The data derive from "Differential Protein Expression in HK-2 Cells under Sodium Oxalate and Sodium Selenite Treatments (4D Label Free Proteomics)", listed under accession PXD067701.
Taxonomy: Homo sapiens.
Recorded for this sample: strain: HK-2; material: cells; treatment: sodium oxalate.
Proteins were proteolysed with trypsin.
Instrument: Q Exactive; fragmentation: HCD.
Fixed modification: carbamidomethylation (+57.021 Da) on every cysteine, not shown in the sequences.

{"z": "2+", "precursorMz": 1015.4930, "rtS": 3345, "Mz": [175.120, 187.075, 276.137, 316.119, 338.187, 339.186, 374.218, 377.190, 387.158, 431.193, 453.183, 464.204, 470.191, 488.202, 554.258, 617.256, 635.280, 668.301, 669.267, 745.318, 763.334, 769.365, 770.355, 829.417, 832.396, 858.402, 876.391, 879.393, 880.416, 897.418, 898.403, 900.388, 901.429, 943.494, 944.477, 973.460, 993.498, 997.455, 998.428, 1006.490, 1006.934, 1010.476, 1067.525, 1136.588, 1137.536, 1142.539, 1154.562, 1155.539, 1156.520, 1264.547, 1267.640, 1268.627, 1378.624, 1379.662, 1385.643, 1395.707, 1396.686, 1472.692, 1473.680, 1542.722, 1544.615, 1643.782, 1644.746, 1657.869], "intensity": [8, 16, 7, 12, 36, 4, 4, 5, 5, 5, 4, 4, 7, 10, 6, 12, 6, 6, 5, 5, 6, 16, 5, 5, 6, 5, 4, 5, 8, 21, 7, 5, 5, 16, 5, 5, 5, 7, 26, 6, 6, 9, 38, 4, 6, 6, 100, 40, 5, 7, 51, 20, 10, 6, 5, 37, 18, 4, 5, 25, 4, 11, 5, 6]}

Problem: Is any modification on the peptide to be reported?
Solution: None.

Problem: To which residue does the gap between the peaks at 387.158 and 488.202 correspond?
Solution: Taking the difference yields 101.044, in agreement with threonine (T), residue mass 101.048.

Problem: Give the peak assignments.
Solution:
  175.12 y1
  187.08 b2
  276.14 int(FQ)
  316.12 b3
  338.19 y2
  387.16 b4
  470.19 b5-18
  488.20 b5
  554.26 y4
  617.26 b6-18
  635.28 b6
  668.30 y5
  745.32 b7-18
  763.33 b7
  769.37 y6
  858.40 b8-18
  879.39 y7-18
  897.42 y7
  1006.49 precursor-18^2
  1010.48 y8
  1067.53 y9
  1137.54 y10-17
  1154.56 y10
  1267.64 y11
  1395.71 y12
  1643.78 y14

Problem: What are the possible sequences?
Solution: GEEATFQISGLQTNTDYR
Match confidence: near certain
Not ruled out: none found

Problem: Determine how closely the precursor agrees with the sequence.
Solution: Expected m/z 1015.4767; deviation +16.0 ppm.

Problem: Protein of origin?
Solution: Fibronectin type III domain-containing protein 3B (FNDC3B, Q53EP0), residues 1105 to 1122.

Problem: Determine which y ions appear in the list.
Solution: y1, y2, y4, y5, y6, y7, y8, y9, y10, y11, y12 and y14.